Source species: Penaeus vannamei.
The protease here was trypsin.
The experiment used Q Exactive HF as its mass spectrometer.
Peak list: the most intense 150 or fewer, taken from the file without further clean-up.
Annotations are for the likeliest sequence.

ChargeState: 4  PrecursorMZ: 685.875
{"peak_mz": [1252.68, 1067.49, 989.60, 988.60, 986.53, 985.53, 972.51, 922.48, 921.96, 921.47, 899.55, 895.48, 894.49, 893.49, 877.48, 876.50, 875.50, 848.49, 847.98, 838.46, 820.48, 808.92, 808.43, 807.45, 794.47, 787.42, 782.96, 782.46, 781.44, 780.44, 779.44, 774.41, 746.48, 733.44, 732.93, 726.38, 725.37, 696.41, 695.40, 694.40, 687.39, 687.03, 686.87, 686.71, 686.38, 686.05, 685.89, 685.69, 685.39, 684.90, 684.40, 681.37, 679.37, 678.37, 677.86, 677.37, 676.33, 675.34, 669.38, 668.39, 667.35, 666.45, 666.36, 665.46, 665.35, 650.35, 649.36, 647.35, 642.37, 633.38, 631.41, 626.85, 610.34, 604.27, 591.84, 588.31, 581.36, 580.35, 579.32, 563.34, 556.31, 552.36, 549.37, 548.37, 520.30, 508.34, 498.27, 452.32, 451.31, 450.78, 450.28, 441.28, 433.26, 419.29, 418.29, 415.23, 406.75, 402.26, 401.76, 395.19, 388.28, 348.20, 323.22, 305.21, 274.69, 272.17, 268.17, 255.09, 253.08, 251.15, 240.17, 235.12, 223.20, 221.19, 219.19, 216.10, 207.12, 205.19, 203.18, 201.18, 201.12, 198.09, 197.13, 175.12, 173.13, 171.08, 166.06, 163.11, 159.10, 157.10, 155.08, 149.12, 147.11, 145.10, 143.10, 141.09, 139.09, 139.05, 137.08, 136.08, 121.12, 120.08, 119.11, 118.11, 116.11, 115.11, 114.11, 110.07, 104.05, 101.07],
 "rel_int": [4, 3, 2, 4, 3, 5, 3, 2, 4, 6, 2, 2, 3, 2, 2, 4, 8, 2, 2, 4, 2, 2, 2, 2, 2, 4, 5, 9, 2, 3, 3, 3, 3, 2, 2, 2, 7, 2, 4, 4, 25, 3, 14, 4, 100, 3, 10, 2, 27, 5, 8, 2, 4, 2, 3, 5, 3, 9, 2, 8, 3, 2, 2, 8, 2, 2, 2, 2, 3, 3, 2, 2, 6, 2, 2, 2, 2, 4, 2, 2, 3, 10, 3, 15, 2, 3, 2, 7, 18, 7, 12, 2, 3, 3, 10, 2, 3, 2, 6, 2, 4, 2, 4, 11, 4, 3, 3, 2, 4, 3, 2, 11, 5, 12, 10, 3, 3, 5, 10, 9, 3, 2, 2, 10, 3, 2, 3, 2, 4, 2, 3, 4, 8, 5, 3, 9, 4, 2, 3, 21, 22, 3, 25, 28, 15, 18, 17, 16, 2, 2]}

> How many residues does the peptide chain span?
Residue count: 20.

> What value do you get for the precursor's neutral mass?
M = (m/z − 1.00728) × 4 = 2739.471 Da.

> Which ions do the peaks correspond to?
imm(Q) = 101.07, imm(H) = 110.07, tag reporter = 114.11, tag reporter = 115.11, tag reporter = 116.11, tag reporter = 118.11, tag reporter = 119.11, tag reporter = 121.12, internal ASG-18 = 198.09, internal ASG = 216.10, internal PHL = 348.20, y4^2 = 401.76, y4^2 M+1 = 402.26, b1 = 433.26, y5-18^2 = 441.28, y5^2 = 450.28, y5^2 M+1 = 450.78, y1 = 451.31, y1 M+1 = 452.32, b2 = 520.30, y2 = 552.36, y7-17^2 = 556.31, b7^2 = 563.34, b8^2 = 591.84, b3 = 633.38, b9^2 = 642.37, y9^2 = 650.35, y3 = 665.46, b10-17^2 = 669.38, precursor-18^4 = 681.37, b4 = 746.48, y13^2 = 808.43, b5 = 875.50, b5 M+1 = 876.50, y5 = 899.55, b15^2 = 921.47, b6 = 988.60, b6 M+1 = 989.60

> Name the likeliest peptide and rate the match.
1) (+304.21)-QSLLELHGTASGNNDPHLTK(+304.21) (99%)

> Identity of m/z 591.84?
The annotation at m/z 591.84 is b8^2, which stands for the first 8 residues (QSLLELHG), charge 2+.

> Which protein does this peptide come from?
Ferritin (C7M84_017430, A0A423SK61), residues 109 to 128 (other genes whose proteins hold it: 2).